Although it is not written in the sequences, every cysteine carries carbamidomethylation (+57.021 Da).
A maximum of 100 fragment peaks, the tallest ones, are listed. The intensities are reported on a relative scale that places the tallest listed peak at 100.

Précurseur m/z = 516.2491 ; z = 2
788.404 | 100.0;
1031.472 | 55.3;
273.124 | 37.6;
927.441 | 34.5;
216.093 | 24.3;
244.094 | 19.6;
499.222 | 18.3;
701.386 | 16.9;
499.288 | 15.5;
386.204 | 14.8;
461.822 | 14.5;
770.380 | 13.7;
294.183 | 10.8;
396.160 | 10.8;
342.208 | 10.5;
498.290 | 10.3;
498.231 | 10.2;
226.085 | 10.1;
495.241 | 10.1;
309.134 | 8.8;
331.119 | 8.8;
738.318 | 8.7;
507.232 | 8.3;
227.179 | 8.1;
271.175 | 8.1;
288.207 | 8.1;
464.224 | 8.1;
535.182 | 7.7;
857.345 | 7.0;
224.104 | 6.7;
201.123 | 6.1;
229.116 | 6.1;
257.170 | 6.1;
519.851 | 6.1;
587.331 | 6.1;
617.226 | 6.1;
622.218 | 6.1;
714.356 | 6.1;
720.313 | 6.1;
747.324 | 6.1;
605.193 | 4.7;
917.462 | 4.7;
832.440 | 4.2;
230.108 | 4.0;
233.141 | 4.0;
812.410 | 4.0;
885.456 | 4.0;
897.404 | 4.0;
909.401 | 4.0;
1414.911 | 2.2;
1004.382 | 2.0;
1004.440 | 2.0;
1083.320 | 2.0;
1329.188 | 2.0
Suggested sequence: NESNGHVFK
Est. probability: 99%
Chemical formula: C44H66N14O15; Monoisotopic mass: 1030.4832 Da; Intensity explained: 35%; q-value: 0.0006; From protein: Glycerol-3-phosphate dehydrogenase [NAD(+)] (GSONMT00056213001, A0A060X4P1); Protein positions: 170-178; Species: Oncorhynchus mykiss
Annotation:
  788.404 y7
  244.094 b2
  701.386 y6
  770.380 y7-H2O
  294.183 y2
  396.160 int(SNGH)
  226.085 b2-H2O
  331.119 b3
  738.318 b7
  587.331 y5
  622.218 b6-NH3
  720.313 b7-H2O
  917.462 y8

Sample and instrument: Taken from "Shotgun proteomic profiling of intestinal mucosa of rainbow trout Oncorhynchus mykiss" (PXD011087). Sampled organism(s): Oncorhynchus mykiss. Conditions of this sample: material: posterior intestinal mucosa; treatment: Yersinia ruckeri biotype 2 (A7959-11) bath exposure; time: 3 days post exposure; extract: FASP tryptic digest. Digested with trypsin. Run on TripleTOF 5600.